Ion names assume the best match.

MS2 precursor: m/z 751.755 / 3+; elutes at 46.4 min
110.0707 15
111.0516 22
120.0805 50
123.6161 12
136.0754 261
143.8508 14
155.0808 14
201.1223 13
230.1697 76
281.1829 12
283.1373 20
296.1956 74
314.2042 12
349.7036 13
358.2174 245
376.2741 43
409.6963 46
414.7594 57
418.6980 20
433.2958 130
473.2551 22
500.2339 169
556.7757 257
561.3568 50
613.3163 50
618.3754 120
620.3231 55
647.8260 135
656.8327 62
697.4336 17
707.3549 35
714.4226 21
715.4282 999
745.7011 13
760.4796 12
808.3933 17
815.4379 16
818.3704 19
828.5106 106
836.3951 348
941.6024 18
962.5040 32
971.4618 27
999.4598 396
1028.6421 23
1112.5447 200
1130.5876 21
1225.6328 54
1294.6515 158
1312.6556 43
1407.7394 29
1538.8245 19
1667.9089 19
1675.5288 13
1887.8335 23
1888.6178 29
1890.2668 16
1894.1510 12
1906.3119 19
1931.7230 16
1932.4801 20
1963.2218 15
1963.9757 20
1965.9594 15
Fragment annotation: 376.2741 y1; 433.2958 y2; 561.3568 y3; 281.1829 y3²⁺; 618.3754 y4; 715.4282 y5; 358.2174 y5²⁺; 828.5106 y6; 414.7594 y6²⁺; 941.6024 y7; 473.2551 b2; 620.3231 b3; 707.3549 b4; 836.3951 b5; 999.4598 b6; 1112.5447 b7; 1225.6328 b8; 1312.6556 b9; 1538.8245 b11; 349.7036 y5-NH3²⁺; 1294.6515 b9-H2O; 1407.7394 b10-H2O; 971.4618 a6; 155.0808 internal-PG; 201.1223 internal-LS; 283.1373 internal-PGQ; 296.1956 internal-LLS-H2O; 314.2042 internal-LLS; 120.0805 imm(F); 136.0754 imm(Y); 230.1697 tag ion
ID: [TMT6plex]-DQFSEYLLSLLPGQGK[TMT6plex]
Est. probability: 90%
Alternative assignments: nothing close
Elemental formula: C98[13C]8H167N21[15N]2O30
Calculated mass: 2252.2458 Da
Intensity explained: 75%
Backbone bonds with an ion: 14 of 15
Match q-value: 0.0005

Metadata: TMT-labelled peptides; LC-MS/MS with Top10 HCD, isolation window 2, stepped collision energy 45, 60 min gradient. The protein sample was treated with trypsin for digestion. The data were collected using HCD fragmentation.